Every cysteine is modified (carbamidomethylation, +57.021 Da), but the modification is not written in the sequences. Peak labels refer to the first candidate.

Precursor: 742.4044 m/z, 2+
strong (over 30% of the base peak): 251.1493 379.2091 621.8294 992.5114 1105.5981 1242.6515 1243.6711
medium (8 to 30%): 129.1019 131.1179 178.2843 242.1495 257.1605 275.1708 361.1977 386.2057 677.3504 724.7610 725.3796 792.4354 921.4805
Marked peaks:
- 275.1708: y2
- 792.4354: y5
- 921.4805: y6
- 992.5114: y7
- 1105.5981: y8
- 1242.6515: y9
- 621.8294: y9++
- 242.1495: b2
- 379.2091: b3
- 129.1019: y1-H2O
- 257.1605: y2-H2O
- 386.2057: y3-NH3
- 677.3504: y10-NH3++
- 361.1977: b3-H2O
- 251.1493: internal-HL
Best hit: LQHLAEK(gg)FQQK
Confidence: secure, 99%
Other candidates: -
Theoretical neutral mass: 1482.7943 Da; Share of listed intensity explained: 84%; Backbone bonds with an ion: 6 of 10; Species: Mus musculus; Order not shown by the fragments: L1-Q2, K7-Q9, Q10-K11

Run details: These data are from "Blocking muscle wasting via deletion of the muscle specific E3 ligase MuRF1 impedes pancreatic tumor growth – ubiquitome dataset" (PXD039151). The sample derives from Mus musculus. The sample: material: tibialis anterior muscle (pooled); extract: diGly (K-ε-GG) ubiquitin remnant peptide enrichment. Protease for the digest: trypsin. Instrument used: Orbitrap Fusion Lumos. Fragmentation used: HCD.